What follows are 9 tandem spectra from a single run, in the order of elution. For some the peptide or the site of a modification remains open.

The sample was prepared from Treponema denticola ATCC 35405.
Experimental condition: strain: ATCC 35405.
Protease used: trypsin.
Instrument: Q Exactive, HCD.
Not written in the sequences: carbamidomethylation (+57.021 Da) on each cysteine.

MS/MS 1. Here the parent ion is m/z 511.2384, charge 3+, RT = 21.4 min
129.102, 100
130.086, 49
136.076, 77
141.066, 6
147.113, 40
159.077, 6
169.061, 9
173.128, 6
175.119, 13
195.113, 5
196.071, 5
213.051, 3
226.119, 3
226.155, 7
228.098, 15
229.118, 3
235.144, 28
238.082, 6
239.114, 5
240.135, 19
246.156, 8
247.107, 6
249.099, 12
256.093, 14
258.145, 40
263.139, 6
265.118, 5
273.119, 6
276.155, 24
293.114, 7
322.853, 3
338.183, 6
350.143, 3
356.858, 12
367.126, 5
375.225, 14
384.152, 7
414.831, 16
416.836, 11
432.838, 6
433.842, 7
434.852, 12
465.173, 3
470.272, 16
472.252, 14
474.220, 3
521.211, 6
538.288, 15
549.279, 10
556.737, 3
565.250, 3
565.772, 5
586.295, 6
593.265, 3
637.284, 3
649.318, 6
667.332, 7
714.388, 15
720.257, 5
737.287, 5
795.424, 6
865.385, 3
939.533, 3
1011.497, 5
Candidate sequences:
* (+26)-DNQHTDKEYVEK (prob. 85%)
Modifications: an acetaldehyde adduct on the N-terminus | Calculated mass: 1530.6951 Da | Protein match: Small ribosomal subunit protein uS5 (rpsE, Q73PL5)
Fragment matches: 129.102 (y1-H2O); 130.086 (y1-NH3); 136.076 (Imm-Y); 147.113 (y1); 228.098 (a2); 229.118 (internal VE); 235.144 (internal YV-CO); 238.082 (b2-H2O); 239.114 (internal HT); 256.093 (b2); 258.145 (y2-H2O); 263.139 (internal YV); 265.118 (internal EY-CO); 276.155 (y2); 293.114 (internal EY); 367.126 (b3-NH3); 375.225 (y3); 384.152 (b3); 474.220 (internal TDKE); 521.211 (b4); 538.288 (y4); 565.772 (y9-H2O++); 649.318 (y5-H2O); 667.332 (y5); 720.257 (b6-NH3); 737.287 (b6); 795.424 (y6); 865.385 (b7); 1011.497 (y8)

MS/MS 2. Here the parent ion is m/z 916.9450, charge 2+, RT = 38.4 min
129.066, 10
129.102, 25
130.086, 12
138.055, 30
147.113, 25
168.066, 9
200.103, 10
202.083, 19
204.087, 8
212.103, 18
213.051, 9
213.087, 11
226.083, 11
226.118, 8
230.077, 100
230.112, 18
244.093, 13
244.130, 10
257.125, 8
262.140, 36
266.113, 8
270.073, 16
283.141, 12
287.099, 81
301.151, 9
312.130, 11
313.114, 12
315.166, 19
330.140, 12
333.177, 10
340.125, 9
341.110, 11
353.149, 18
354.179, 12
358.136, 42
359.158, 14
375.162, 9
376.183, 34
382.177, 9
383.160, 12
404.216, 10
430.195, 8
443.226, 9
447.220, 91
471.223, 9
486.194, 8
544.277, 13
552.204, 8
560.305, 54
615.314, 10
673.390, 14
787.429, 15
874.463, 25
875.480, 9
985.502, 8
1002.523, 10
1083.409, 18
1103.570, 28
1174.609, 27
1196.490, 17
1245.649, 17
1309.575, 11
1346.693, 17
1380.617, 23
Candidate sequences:
* NDGAQTAATQSNIIANDK isolated at M+1 (prob. 99%)
Modifications: none | Elemental formula: C73H122N24O31 | Calculated mass: 1830.8708 Da | Protein match: Conserved domain protein (TDE_1460, Q73MP8)
Fragment matches: 129.066 (internal GA); 129.102 (y1-H2O); 130.086 (y1-NH3); 147.113 (y1); 200.103 (internal AQ); 202.083 (a2); 212.103 (internal QT-H2O); 213.051 (b2-NH3); 230.077 (b2); 230.112 (internal QT); 244.093 (internal DGA); 244.130 (y2-H2O); 257.125 (internal GAQ); 262.140 (y2); 270.073 (b3-NH3); 283.141 (internal AQT-H2O); 287.099 (b3); 301.151 (internal AQT); 315.166 (internal SNI); 330.140 (a4); 340.125 (b4-H2O); 341.110 (b4-NH3); 358.136 (b4); 359.158 (y3-NH3); 376.183 (y3); 430.195 (y4-NH3); 443.226 (internal QSNI); 447.220 (y4); 486.194 (b5); 560.305 (y5); 673.390 (y6); 787.429 (y7); 874.463 (y8); 985.502 (y9-NH3); 1002.523 (y9); 1103.570 (y10); 1174.609 (y11); 1245.649 (y12); 1346.693 (y13)

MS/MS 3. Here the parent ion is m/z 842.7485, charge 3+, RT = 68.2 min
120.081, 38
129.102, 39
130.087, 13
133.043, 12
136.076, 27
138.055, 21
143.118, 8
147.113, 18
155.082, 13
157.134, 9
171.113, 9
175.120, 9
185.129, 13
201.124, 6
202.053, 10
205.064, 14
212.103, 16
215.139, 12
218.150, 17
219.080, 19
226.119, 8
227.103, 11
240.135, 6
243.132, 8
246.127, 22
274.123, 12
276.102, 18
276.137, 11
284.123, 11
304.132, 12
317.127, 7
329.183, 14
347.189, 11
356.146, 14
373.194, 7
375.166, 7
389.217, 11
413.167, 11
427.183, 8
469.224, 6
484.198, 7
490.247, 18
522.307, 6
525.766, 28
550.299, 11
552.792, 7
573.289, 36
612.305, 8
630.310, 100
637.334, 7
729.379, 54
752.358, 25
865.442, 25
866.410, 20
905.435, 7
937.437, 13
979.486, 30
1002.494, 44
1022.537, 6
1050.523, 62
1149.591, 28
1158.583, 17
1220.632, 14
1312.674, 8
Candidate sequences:
* LAVEHSDINAVAM(ox)GVCIVGPEEAK isolated at M+1 (prob. 90%)
Modifications: oxidation on M13 | Elemental formula: C107H177N29O37S2 | Calculated mass: 2524.2302 Da | Protein match: Ribose 5-phosphate isomerase B (rpiB, Q73QU1)
Fragment matches: 129.102 (y1-H2O); 130.087 (y1-NH3); 133.043 (Imm-C(cam)); 143.118 (internal AV-CO); 147.113 (y1); 155.082 (internal GP); 157.134 (a2); 171.113 (internal AV); 185.129 (b2); 201.124 (y2-NH3); 205.064 (internal M(ox)G); 218.150 (y2); 219.080 (internal AM(ox)); 227.103 (internal PE); 246.127 (internal CI-CO); 274.123 (internal CI); 276.102 (internal AM(ox)G); 284.123 (internal GPE); 304.132 (internal M(ox)GV); 317.127 (internal GVC); 329.183 (y3-H2O); 356.146 (internal PEE); 373.194 (internal VCI); 413.167 (internal GPEE); 427.183 (internal PEEA); 490.247 (b9++); 522.307 (a5); 525.766 (b10++); 550.299 (b5); 573.289 (y5); 612.305 (y6-H2O); 630.310 (y6); 637.334 (b6); 729.379 (y7); 752.358 (b7); 865.442 (b8); 979.486 (b9); 1002.494 (y9); 1050.523 (b10); 1149.591 (b11); 1158.583 (y11); 1220.632 (b12)

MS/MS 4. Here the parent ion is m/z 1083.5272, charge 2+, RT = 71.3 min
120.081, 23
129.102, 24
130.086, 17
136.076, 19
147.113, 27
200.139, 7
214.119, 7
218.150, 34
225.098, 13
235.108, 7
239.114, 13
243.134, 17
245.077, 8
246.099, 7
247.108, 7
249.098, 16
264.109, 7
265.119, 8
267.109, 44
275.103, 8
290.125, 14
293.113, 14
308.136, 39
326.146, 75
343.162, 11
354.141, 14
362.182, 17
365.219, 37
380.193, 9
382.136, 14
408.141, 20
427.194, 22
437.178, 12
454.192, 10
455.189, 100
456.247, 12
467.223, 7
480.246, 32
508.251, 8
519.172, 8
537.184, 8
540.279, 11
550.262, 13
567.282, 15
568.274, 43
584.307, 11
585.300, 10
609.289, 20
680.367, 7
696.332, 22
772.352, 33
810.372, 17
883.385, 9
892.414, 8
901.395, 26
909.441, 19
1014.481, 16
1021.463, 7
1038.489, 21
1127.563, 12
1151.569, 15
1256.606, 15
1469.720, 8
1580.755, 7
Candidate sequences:
* TSHELQNVELIEYEDFAK isolated at M+1 (prob. 99%)
Modifications: none | Elemental formula: C96H145N23O34 | Calculated mass: 2164.0324 Da | Protein match: Pyruvate-ferredoxin oxidoreductase (TDE_2198, Q73KL9)
Fragment matches: 120.081 (Imm-F); 129.102 (y1-H2O); 130.086 (y1-NH3); 136.076 (Imm-Y); 147.113 (y1); 200.139 (y2-H2O); 214.119 (internal NV); 218.150 (y2); 225.098 (internal SH); 239.114 (internal HE-CO); 243.134 (internal EL); 245.077 (internal ED); 249.098 (internal HE-H2O); 265.119 (internal EY-CO); 267.109 (internal HE); 275.103 (internal EY-H2O); 293.113 (internal EY); 308.136 (b3-H2O); 326.146 (b3); 343.162 (internal NVE); 354.141 (internal SHE); 362.182 (internal HEL-H2O); 365.219 (y3); 380.193 (internal HEL); 408.141 (internal YED); 427.194 (a4); 437.178 (b4-H2O); 455.189 (b4); 456.247 (internal NVEL); 467.223 (internal SHEL); 480.246 (y4); 508.251 (internal HELQ); 537.184 (internal EYED); 540.279 (a5); 550.262 (b5-H2O); 567.282 (b10-H2O++); 568.274 (b5); 609.289 (y5); 696.332 (b6); 772.352 (y6); 810.372 (b7); 883.385 (y7-H2O); 892.414 (b8-NH3); 901.395 (y7); 909.441 (b8); 1014.481 (y8); 1021.463 (b9-NH3); 1038.489 (b9); 1127.563 (y9); 1151.569 (b10); 1256.606 (y10); 1469.720 (y12); 1580.755 (y13-NH3)

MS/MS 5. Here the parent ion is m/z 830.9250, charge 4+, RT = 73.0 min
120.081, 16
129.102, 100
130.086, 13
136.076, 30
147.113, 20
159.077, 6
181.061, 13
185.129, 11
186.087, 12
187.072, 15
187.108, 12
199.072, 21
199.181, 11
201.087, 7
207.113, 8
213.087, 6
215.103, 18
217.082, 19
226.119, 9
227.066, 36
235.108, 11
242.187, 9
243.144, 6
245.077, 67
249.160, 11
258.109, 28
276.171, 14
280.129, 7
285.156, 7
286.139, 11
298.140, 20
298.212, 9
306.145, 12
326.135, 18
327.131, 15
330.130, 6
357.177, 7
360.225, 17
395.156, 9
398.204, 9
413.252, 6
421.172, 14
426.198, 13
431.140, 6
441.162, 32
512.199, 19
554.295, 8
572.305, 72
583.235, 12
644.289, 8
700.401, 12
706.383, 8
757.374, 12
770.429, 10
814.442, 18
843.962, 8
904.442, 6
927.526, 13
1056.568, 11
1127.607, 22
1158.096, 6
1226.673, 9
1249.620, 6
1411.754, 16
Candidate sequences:
* EDVDAAYIKEQEEIFKGQVAELNKPDNVK isolated at M+1 (prob. 99%)
Modifications: none | Elemental formula: C146H231N37O51 | Calculated mass: 3318.6620 Da | Protein match: Elongation factor Ts (tsf, P61339)
Fragment matches: 120.081 (Imm-F); 129.102 (y1-H2O); 130.086 (y1-NH3); 136.076 (Imm-Y); 147.113 (y1); 159.077 (internal DA-CO); 186.087 (internal GQ); 187.072 (internal DA); 187.108 (internal DV-CO); 201.087 (internal AE); 207.113 (internal AY-CO); 213.087 (internal PD); 215.103 (internal DV); 217.082 (a2); 227.066 (b2-H2O); 235.108 (internal AY); 242.187 (internal IK); 243.144 (internal NK); 245.077 (b2); 258.109 (internal EQ); 276.171 (internal FK); 285.156 (internal GQV); 286.139 (internal VDA); 306.145 (internal AAY); 326.135 (b3-H2O); 327.131 (internal PDN); 330.130 (internal DVD); 357.177 (internal ELN); 360.225 (y3); 413.252 (internal KGQV); 421.172 (internal DAAY); 426.198 (internal PDNV); 441.162 (b4-H2O); 512.199 (b5-H2O); 554.295 (y5-H2O); 572.305 (y5); 583.235 (b6-H2O); 700.401 (y6); 706.383 (y13++); 770.429 (y14++); 814.442 (y7); 843.962 (y15++); 927.526 (y8); 1056.568 (y9); 1127.607 (y10); 1158.096 (y20++); 1226.673 (y11); 1411.754 (y13)

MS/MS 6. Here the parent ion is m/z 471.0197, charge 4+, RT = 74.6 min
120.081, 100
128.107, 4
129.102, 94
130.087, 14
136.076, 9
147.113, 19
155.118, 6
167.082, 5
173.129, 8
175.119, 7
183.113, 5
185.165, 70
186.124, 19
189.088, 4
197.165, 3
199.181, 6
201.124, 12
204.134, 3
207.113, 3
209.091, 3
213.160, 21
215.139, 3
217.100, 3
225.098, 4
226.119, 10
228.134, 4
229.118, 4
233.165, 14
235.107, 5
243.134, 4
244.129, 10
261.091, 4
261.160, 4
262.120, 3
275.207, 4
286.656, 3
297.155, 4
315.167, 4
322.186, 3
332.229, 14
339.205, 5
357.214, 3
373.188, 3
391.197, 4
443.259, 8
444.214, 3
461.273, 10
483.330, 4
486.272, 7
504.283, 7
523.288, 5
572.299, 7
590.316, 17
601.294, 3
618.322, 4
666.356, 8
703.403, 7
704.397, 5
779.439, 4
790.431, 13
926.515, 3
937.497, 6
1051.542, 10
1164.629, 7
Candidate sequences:
* LVIFDKLNFSIEEGKK isolated at M+1 (prob. 99%)
Modifications: none | Elemental formula: C88H142N20O25 | Calculated mass: 1879.0455 Da | Protein match: Lipoprotein-releasing system ATP-binding protein LolD (lolD, Q73L25)
Fragment matches: 120.081 (Imm-F); 129.102 (y1-H2O); 130.087 (y1-NH3); 147.113 (y1); 173.129 (internal SI-CO); 183.113 (internal SI-H2O); 185.165 (a2); 186.124 (internal GK); 201.124 (internal SI); 207.113 (internal FS-CO); 213.160 (b2); 215.139 (internal IE-CO); 228.134 (internal LN); 233.165 (internal IF-CO); 235.107 (internal FS); 243.134 (internal IE); 244.129 (internal DK); 261.160 (internal IF); 262.120 (internal NF); 275.207 (y2); 286.656 (y5-H2O++); 297.155 (internal EGK-H2O); 315.167 (internal EGK); 332.229 (y3); 357.214 (internal DKL); 391.197 (internal FDK); 443.259 (y4-H2O); 461.273 (y4); 504.283 (internal IFDK); 572.299 (y5-H2O); 590.316 (y5); 703.403 (y6); 790.431 (y7); 937.497 (y8); 1051.542 (y9); 1164.629 (y10)

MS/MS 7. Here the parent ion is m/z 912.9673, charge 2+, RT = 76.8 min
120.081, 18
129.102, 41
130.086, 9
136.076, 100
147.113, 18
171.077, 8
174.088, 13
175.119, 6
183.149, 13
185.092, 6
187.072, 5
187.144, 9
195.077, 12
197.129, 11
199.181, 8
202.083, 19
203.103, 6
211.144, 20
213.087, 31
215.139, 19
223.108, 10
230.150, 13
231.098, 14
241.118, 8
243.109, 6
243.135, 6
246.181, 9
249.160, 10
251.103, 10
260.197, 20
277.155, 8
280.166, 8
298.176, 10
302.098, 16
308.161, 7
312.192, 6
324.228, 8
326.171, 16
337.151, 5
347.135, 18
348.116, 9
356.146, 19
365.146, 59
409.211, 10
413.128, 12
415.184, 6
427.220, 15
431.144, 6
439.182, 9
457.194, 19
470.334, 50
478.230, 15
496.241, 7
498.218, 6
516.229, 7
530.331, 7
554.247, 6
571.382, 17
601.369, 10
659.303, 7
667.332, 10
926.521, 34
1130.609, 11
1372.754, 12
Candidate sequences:
* ETLTSYGFPE(me)DTPIIK (prob. 35%)
* ETLTSYGFPED(me)TPIIK (prob. 5%)
The peaks do not settle the modification site.
Fragment matches (best match): 120.081 (Imm-F); 129.102 (y1-H2O); 130.086 (y1-NH3); 136.076 (Imm-Y); 147.113 (y1); 203.103 (a2); 213.087 (b2-H2O); 231.098 (b2); 260.197 (y2); 312.192 (internal TPI); 324.228 (internal PII); 326.171 (b3-H2O); 356.146 (internal PE(me)D); 427.220 (b4-H2O); 457.194 (internal PE(me)DT); 470.334 (y4); 554.247 (internal PE(me)DTP); 571.382 (y5); 667.332 (internal PE(me)DTPI); 926.521 (y8); 1130.609 (y10)

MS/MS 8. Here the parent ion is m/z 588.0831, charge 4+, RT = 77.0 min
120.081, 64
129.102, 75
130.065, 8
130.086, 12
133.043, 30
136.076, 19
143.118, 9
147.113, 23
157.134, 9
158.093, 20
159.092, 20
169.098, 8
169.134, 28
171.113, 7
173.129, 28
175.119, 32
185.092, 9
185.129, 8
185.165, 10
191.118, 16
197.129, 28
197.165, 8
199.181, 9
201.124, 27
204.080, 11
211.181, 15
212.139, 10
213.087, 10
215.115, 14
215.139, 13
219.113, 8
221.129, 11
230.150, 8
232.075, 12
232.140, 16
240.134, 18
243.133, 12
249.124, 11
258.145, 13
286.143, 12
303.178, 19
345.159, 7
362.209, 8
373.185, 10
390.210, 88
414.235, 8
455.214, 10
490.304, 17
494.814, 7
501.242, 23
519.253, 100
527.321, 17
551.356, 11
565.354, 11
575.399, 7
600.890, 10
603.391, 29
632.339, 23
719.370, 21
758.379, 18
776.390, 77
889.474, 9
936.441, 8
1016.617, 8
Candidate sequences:
* KTFIIKDGILVCALGSLESAGR isolated at M+1 (prob. 99%)
Modifications: only the fixed ones | Elemental formula: C104H178N28O31S | Calculated mass: 2347.2934 Da | Protein match: TldD/PmbA family protein (TDE_2406, Q73JL2)
Fragment matches: 120.081 (Imm-F); 133.043 (Imm-C(cam)); 143.118 (internal GI-CO); 157.134 (internal AL-CO); 158.093 (y1-NH3); 171.113 (internal GI); 173.129 (internal SL-CO); 175.119 (y1); 185.129 (internal AL); 201.124 (internal SL); 204.080 (internal CA-CO); 212.139 (b2-H2O); 215.115 (y2-NH3); 215.139 (internal LE-CO); 221.129 (internal TF-CO); 230.150 (b2); 232.075 (internal CA); 232.140 (y2); 240.134 (internal LGS-H2O); 243.133 (internal LE); 249.124 (internal TF); 258.145 (internal LGS); 303.178 (y3); 345.159 (internal CAL); 362.209 (internal TFI); 373.185 (y4-NH3); 390.210 (y4); 414.235 (internal IKDG); 490.304 (b4); 501.242 (y5-H2O); 519.253 (y5); 565.354 (b10++); 603.391 (b5); 632.339 (y6); 719.370 (y7); 758.379 (y8-H2O); 776.390 (y8); 889.474 (y9); 1016.617 (b9)

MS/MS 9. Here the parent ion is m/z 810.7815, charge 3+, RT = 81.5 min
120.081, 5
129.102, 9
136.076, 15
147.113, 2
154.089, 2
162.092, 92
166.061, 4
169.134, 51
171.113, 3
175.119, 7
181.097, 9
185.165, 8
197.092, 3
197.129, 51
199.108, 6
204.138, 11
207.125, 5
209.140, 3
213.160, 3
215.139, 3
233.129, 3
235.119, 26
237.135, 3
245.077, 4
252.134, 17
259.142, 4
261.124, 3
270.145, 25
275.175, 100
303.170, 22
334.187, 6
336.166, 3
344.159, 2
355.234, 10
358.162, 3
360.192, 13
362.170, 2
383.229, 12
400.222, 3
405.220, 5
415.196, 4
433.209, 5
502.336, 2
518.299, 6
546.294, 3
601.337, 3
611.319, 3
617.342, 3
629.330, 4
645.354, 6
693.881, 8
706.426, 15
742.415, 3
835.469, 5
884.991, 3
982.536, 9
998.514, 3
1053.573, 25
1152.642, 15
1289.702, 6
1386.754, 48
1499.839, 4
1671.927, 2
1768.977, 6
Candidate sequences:
* (+26)-LYPVYPTALPHVAFEGFLITR (prob. 85%)
Modifications: an acetaldehyde adduct on the N-terminus | Calculated mass: 2429.3147 Da | Protein match: Flagellar filament outer layer protein (flaA, Q73M00)
Fragment matches: 120.081 (Imm-F); 136.076 (Imm-Y); 169.134 (internal PV-CO); 171.113 (internal VA); 175.119 (y1); 181.097 (internal PT-H2O); 197.129 (internal PV); 199.108 (internal PT); 207.125 (internal PH-CO); 209.140 (internal HV-CO); 215.139 (internal IT); 233.129 (internal YP-CO); 235.119 (internal PH); 237.135 (internal HV); 252.134 (internal PTA-H2O); 259.142 (y2-NH3); 261.124 (internal YP); 270.145 (internal PTA); 275.175 (a2); 303.170 (b2); 334.187 (internal PHV); 344.159 (internal YPT-H2O); 360.192 (internal YPV); 362.170 (internal YPT); 383.229 (internal PTAL); 400.222 (b3); 433.209 (internal YPTA); 502.336 (y4); 617.342 (internal PTALPH); 629.330 (internal PVYPTA); 645.354 (y11++); 693.881 (y12++); 706.426 (y6); 835.469 (y7); 884.991 (y16++); 982.536 (y8); 1053.573 (y9); 1152.642 (y10); 1289.702 (y11); 1386.754 (y12); 1499.839 (y13); 1671.927 (y15); 1768.977 (y16)